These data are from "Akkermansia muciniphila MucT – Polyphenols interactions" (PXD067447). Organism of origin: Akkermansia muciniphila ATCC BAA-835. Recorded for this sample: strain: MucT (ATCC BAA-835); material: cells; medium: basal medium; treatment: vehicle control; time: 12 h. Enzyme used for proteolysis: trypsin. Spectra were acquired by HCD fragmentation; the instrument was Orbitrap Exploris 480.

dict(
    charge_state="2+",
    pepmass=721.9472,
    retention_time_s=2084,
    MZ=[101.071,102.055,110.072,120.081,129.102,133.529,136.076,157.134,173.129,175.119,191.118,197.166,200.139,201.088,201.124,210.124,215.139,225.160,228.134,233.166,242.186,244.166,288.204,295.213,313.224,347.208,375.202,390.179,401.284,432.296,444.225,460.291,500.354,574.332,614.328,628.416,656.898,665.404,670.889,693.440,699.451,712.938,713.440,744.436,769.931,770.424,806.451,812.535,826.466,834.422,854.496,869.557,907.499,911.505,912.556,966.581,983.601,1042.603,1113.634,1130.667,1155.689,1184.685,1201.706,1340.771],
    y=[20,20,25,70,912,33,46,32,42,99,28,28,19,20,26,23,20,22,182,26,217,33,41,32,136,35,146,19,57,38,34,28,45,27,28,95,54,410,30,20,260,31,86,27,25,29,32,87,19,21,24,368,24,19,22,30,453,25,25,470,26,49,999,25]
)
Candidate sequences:
#1 IKAFNGLAQVILR (0.99)
PTMs: none; Share of listed intensity explained: 70%; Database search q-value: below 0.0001; Organism: Akkermansia muciniphila; Precursor neutral mass: 1441.880 Da
Peak annotations:
| m/z | ion |
|---|---|
| 175.119 | y1 |
| 288.204 | y2 |
| 401.284 | y3 |
| 500.354 | y4 |
| 628.416 | y5 |
| 699.451 | y6 |
| 812.535 | y7 |
| 869.557 | y8 |
| 983.601 | y9 |
| 1130.667 | y10 |
| 1201.706 | y11 |
| 665.404 | y12^2 |
| 242.186 | b2 |
| 313.224 | b3 |
| 460.291 | b4 |
| 574.332 | b5 |
| 744.436 | b7 |
| 1042.603 | b10 |
| 1155.689 | b11 |
| 966.581 | y9-17 |
| 1113.634 | y10-17 |
| 1184.685 | y11-17 |
| 225.160 | b2-17 |
| 295.213 | b3-18 |
| 614.328 | b6-17 |
| 432.296 | a4 |
| 712.938 | precursor-18^2 |
| 200.139 | int. KA |
| 228.134 | int. QV |
| 347.208 | int. KAF |
| 390.179 | int. AFNG |
| 101.071 | imm. Q |
| 120.081 | imm. F |